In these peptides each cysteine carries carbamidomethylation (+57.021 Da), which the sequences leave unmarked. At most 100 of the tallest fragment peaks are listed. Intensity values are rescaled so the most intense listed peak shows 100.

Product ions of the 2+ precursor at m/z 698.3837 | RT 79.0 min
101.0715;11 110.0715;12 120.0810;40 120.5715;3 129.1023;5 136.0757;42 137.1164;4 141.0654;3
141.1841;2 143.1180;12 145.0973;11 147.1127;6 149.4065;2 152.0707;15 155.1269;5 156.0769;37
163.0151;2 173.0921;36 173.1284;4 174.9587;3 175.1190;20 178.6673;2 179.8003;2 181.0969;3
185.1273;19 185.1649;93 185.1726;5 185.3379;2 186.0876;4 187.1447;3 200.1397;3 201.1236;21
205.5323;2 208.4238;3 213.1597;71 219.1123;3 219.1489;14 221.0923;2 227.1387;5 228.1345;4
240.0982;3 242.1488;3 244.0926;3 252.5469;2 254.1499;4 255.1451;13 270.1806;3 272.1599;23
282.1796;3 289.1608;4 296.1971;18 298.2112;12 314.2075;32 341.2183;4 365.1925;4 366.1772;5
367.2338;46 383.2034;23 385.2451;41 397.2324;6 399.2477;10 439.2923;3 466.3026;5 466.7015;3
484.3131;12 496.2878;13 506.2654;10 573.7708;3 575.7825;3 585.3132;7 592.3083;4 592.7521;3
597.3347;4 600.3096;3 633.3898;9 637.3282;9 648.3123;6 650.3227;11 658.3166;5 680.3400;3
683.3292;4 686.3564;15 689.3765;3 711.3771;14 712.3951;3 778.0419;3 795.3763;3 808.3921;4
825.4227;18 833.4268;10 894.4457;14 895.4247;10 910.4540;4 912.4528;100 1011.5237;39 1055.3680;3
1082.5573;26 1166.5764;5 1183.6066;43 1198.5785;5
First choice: LVTAVSNNTIQVH
ID confidence: 99%
Molecular formula: C60H102N18O20; Monoisotopic mass: 1394.7518 Da; Intensity explained: 68%; Backbone bonds with an ion: 11 of 12; From protein: WD repeat and HMG-box DNA-binding protein 1 (WDHD1, O75717); Position in protein: 67-79; Species: Homo sapiens; Residues whose order the peaks leave open: L1-V2
What each peak is: y1 (156.0769); y2 (255.1451); y3 (383.2034); y4 (496.2878); y5 (597.3347); y6 (711.3771); y7 (825.4227); y8 (912.4528); y9 (1011.5237); y9++ (506.2654); y10 (1082.5573); y11 (1183.6066); y11++ (592.3083); b2 (213.1597); b3 (314.2075); b4 (385.2451); b5 (484.3131); y3-H2O (365.1925); y3-NH3 (366.1772); y7-NH3 (808.3921); y8-H2O (894.4457); y8-NH3 (895.4247); y11-NH3 (1166.5764); b3-H2O (296.1971); b4-H2O (367.2338); b5-H2O (466.3026); a2 (185.1649); parent-H2O++ (689.3765); TA-CO internal (145.0973); TA internal (173.0921); VT-CO internal (173.1284); QV-CO internal (200.1397); VT internal (201.1236); QV internal (228.1345); IQ internal (242.1488); VTA-H2O internal (254.1499); VTA internal (272.1599); IQV internal (341.2183); Q immonium (101.0715); H immonium (110.0715)

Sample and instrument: The sample is from Homo sapiens. SILAC-labelled rho0 and 143B.TK- cells mixed; proteome analysed unfractionated or pH-fractionated; peptides fractionated and TiO2-enriched for phosphopeptides; ubiquitin remnant enrichment; shotgun LC-MS/MS on Q Exactive. The sample: material: cells; strain: 143B.TK- and its rho0 derivative (mixed); method: SILAC labelling, Q Exactive; silac mix: rho0 cells versus parental 143B.TK- cells. Fragmentation = HCD.